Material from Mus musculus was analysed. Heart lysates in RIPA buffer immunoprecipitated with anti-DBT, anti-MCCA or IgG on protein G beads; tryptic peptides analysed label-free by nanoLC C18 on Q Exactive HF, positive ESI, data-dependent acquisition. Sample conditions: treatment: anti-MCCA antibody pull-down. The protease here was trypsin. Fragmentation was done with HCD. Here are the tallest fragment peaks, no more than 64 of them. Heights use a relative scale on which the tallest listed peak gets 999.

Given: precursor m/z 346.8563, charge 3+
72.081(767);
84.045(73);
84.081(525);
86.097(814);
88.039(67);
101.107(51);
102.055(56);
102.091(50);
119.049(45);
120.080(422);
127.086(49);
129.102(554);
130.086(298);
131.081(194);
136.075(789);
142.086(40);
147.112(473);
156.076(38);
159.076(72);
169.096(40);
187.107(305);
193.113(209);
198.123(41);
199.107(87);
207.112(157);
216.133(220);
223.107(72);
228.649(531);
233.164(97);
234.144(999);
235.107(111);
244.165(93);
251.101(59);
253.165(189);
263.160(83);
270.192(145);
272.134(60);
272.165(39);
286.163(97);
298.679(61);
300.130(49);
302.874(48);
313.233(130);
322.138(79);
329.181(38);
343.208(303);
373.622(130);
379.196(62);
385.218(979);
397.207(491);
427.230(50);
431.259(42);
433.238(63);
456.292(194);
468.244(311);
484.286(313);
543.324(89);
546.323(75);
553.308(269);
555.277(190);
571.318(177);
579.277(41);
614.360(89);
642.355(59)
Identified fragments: 147.112 = y1 | 234.144 = y2 | 397.207 = y3 | 199.107 = y3^2+ | 468.244 = y4 | 555.277 = y5 | 270.192 = b2 | 385.218 = b3 | 193.113 = b3^2+ | 484.286 = b4 | 571.318 = b5 | 286.163 = b5^2+ | 642.355 = b6 | 129.102 = y1-18 | 130.086 = y1-17 | 216.133 = y2-18 | 379.196 = y3-18 | 253.165 = b2-17 | 127.086 = b2-17^2+ | 553.308 = b5-18 | 456.292 = a4 | 543.324 = a5 | 614.360 = a6 | 131.081 = int SA-28 | 159.076 = int SA | 169.096 = int VS-18 | 187.107 = int VS | 207.112 = int AY-28 | 223.107 = int YS-28 | 235.107 = int AY | 251.101 = int YS | 272.134 = int RD | 322.138 = int SAY | 72.081 = imm(V) | 84.081 = imm(K-17) | 86.097 = imm(L/I) | 88.039 = imm(D) | 101.107 = imm(K) | 136.075 = imm(Y)
Peptide candidates:
#1 LRDVSAYSK 99%
Modified residues: none
Monoisotopic mass: 1037.5506 Da
Precursor mass error: -3.4 ppm
Backbone bonds with an ion: 7 of 8
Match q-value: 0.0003
Source protein: Plectin (Plec, Q9QXS1)
Residues: 4569-4577
Observed mass: 1037.547 Da
Order taken from the database: L1-R2